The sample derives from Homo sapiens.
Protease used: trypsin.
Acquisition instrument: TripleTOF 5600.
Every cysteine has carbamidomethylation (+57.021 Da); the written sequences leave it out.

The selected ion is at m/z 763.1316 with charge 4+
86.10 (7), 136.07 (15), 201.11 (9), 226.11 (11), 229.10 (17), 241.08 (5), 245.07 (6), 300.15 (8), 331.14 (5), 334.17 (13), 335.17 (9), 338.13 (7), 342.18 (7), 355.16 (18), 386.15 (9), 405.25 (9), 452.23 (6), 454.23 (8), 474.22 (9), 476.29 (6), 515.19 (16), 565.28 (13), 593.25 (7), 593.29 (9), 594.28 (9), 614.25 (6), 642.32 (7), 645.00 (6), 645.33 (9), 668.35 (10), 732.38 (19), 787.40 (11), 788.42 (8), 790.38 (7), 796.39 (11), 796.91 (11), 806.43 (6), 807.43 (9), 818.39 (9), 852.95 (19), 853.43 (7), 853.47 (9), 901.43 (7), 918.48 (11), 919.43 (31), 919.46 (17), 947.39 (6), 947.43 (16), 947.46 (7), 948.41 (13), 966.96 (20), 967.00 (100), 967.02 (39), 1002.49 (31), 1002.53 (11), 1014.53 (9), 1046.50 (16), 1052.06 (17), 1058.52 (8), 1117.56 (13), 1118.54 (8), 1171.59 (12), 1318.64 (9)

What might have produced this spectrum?
LGYVCPQEVAPMLQQFIRPWCTSLR - 99%

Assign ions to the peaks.
86.10 -> imm L/I, 136.07 -> imm Y, 229.10 -> internal PM, 334.17 -> b(3), 342.18 -> internal PML, 355.16 -> internal PQE, 454.23 -> internal PQEV, 476.29 -> y(4), 515.19 -> internal CPQE, 645.00 -> y(15)^3+, 668.35 -> y(10)^2+, 732.38 -> y(11)^2+, 787.40 -> y(19)^3+, 818.39 -> b(7), 852.95 -> y(13)^2+, 901.43 -> y(7)-18, 918.48 -> y(14)^2+, 919.46 -> y(7), 947.43 -> b(8), 967.00 -> y(15)^2+, 1002.53 -> y(16)^2+, 1046.50 -> b(9), 1052.06 -> y(17)^2+, 1058.52 -> y(8)-17, 1171.59 -> y(9)-17